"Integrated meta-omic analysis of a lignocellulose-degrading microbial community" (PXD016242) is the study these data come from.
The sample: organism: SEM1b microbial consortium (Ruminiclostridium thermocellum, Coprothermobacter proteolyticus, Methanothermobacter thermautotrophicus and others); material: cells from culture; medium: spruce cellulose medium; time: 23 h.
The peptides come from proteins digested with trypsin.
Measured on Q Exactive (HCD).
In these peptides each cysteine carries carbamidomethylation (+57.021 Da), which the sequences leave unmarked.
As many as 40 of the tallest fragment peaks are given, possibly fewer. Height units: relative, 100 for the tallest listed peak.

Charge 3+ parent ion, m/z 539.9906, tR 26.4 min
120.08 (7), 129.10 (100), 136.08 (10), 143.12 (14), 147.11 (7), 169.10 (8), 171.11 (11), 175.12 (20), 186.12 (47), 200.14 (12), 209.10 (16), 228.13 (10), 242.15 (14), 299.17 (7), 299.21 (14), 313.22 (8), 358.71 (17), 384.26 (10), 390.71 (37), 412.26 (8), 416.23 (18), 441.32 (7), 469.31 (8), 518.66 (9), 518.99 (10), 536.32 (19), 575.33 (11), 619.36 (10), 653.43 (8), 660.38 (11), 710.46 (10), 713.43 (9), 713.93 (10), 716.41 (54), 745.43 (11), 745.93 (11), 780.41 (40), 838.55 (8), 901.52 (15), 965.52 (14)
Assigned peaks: {"y(1)": 175.12, "y(4)": 536.32, "y(6)": 780.41, "y(6)(2+)": 390.71, "y(8)": 965.52, "y(10)(2+)": 575.33, "y(12)(2+)": 660.38, "y(14)(2+)": 745.43, "b(2)": 186.12, "b(3)": 299.21, "b(5)": 469.31, "b(7)": 653.43, "b(8)": 710.46, "b(9)": 838.55, "y(5)-CH4SO": 619.36, "y(6)-CH4SO": 716.41, "y(6)-CH4SO(2+)": 358.71, "y(8)-CH4SO": 901.52, "y(14)-CH4SO(2+)": 713.43, "b(2)-NH3": 169.10, "a(5)": 441.32, "prec-CH4SO(3+)": 518.66, "int GL-CO": 143.12, "int GL": 171.11, "int GLG": 228.13, "int GIA": 242.15, "Imm-Y": 136.08, "prec-CH4SO(3+) isotope": 518.99, "y(14)-CH4SO(2+) isotope": 713.93, "y(14)(2+) isotope": 745.93}
Peptide: KGLGIALGKPM[Oxidation]YVVR (confidence 99%)
Error: +3.9 ppm
Explained intensity: 71%
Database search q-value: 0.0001
Protein match: tRNA-specific 2-thiouridylase MnmA (mnmA, A3DDC8)
Organism: Acetivibrio thermocellus
Stretches of unproven order: G4-I5, A6-L7, P10-M11, Y12-V14